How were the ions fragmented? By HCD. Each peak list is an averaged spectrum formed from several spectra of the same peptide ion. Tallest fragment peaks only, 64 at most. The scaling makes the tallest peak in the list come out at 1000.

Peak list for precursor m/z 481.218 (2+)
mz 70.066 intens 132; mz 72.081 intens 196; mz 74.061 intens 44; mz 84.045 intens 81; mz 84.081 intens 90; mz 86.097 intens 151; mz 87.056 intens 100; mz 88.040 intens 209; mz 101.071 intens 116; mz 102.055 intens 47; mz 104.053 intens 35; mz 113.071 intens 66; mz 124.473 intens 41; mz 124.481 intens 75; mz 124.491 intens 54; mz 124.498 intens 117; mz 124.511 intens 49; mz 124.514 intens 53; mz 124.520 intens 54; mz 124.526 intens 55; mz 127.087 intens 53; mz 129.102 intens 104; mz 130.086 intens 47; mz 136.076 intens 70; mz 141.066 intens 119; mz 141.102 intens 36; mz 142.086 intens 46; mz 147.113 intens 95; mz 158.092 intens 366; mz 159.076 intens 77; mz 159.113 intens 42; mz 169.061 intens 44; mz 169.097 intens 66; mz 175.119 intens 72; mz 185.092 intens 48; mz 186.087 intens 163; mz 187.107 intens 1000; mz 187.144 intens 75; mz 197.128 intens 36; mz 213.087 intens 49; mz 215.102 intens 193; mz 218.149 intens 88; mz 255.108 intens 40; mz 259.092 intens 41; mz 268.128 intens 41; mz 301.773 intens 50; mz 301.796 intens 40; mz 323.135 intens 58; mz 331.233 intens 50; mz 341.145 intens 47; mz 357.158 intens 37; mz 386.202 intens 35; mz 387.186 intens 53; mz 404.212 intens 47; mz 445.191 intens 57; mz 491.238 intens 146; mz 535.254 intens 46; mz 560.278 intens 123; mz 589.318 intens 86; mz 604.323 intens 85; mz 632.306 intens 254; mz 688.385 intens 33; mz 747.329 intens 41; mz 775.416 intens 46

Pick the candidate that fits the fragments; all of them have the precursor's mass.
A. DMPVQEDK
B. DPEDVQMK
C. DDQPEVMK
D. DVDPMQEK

D

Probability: 99%
Ion assignments: {"147.113": "y1", "404.212": "y3", "535.254": "y4", "268.128": "y4++", "632.306": "y5", "747.329": "y6", "215.102": "b2", "129.102": "y1-H2O", "130.086": "y1-NH3", "386.202": "y3-H2O", "387.186": "y3-NH3", "88.040": "a1", "187.107": "a2", "357.158": "int(PMQ)", "70.066": "immonium P", "72.081": "immonium V", "84.045": "immonium E-H2O", "84.081": "immonium K-NH3", "101.071": "immonium Q", "102.055": "immonium E", "104.053": "immonium M"}